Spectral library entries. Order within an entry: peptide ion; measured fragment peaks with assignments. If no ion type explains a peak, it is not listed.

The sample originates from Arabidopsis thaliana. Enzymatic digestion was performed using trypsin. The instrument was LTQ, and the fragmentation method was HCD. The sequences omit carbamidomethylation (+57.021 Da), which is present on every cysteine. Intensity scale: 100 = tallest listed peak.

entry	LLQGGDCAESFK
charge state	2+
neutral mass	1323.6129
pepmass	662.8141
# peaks
101.071 / 46 <imm Q>
120.081 / 14 <imm F>
129.102 / 17 <y1-H2O>
147.113 / 24 <y1>
199.180 / 100 <a2>
217.082 / 13 <internal-ES>
227.175 / 33 <b2>
242.149 / 15 <internal-LQ>
381.212 / 29 <y3>
510.258 / 20 <y4>
540.723 / 52 <y10-H2O^2>
581.295 / 15 <y5>
741.322 / 16 <y6>
913.372 / 13 <y8>
970.391 / 59 <y9>
1081.426 / 32 <y10-NH3>
1098.448 / 16 <y10>
//
Probability correct: 99%

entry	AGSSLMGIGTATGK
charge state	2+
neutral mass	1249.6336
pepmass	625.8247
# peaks
129.066 / 23 <b2>
129.102 / 39 <y1-H2O>
147.112 / 28 <y1>
198.087 / 22 <b3-H2O>
204.134 / 25 <y2>
216.097 / 24 <b3>
285.121 / 22 <b4-H2O>
305.183 / 25 <y3>
376.218 / 20 <y4>
388.217 / 46 <a5>
398.202 / 56 <b5-H2O>
416.215 / 26 <b5>
534.286 / 54 <y6>
704.393 / 100 <y8>
835.432 / 70 <y9>
//
Probability correct: 99%

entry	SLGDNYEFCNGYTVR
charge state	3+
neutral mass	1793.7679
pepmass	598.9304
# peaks
102.055 / 15 <imm E>
120.081 / 90 <imm F>
133.043 / 42 <imm C(cam)>
136.076 / 100 <imm Y>
173.128 / 75 <a2>
175.119 / 40 <y1>
201.123 / 25 <b2>
375.235 / 25 <y3>
538.298 / 12 <y4>
595.320 / 30 <y5>
709.363 / 36 <y6>
869.391 / 17 <y7>
1016.458 / 13 <y8>
//
Probability correct: 99%